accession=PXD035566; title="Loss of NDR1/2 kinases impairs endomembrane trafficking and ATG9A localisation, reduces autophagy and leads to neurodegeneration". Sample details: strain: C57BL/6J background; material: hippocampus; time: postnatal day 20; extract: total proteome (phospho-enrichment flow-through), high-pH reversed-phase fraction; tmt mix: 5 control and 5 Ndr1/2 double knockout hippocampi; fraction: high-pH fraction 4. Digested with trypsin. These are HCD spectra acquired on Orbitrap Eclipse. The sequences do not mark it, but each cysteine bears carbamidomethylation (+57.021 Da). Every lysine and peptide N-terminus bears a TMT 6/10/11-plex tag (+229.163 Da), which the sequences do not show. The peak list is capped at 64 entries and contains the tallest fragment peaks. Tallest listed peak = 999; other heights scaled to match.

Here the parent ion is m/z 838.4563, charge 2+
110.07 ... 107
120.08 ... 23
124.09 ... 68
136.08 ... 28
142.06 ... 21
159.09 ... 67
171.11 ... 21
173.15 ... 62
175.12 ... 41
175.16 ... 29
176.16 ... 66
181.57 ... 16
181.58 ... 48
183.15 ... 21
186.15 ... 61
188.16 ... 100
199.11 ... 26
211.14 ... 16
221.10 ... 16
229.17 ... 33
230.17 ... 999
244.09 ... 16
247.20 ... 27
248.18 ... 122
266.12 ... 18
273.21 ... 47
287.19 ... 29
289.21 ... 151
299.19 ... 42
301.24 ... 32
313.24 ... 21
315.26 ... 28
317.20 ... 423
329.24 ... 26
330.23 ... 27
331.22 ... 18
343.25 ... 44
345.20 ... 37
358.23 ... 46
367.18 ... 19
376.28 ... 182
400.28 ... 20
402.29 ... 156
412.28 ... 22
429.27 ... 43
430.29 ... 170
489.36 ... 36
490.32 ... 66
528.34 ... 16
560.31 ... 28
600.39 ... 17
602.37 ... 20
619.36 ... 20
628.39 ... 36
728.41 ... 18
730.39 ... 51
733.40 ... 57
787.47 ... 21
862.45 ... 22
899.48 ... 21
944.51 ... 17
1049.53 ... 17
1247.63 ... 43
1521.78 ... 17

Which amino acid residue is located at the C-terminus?
Lysine (K)

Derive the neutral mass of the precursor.
The value is 1674.898 Da, the product of (m/z − 1.00728) and 2.

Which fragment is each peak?
y1 +K	376.28
y2 +N	490.32
y3 +E	619.36
y4 +N	733.40
y5 +E	862.45
b1 +S	317.20
b2 +L	430.29
b4 +PT	628.39
b2-H2O	412.28
a1	289.21
a2	402.29
a4	600.39
imm(W)	159.09
whole tag	230.17

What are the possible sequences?
1) SLPTWENENK 0.99

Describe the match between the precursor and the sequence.
The computed m/z is 838.4564; the error is therefore -0.1 ppm.

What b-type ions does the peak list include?
b1, b2 and b4.

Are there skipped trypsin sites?
No.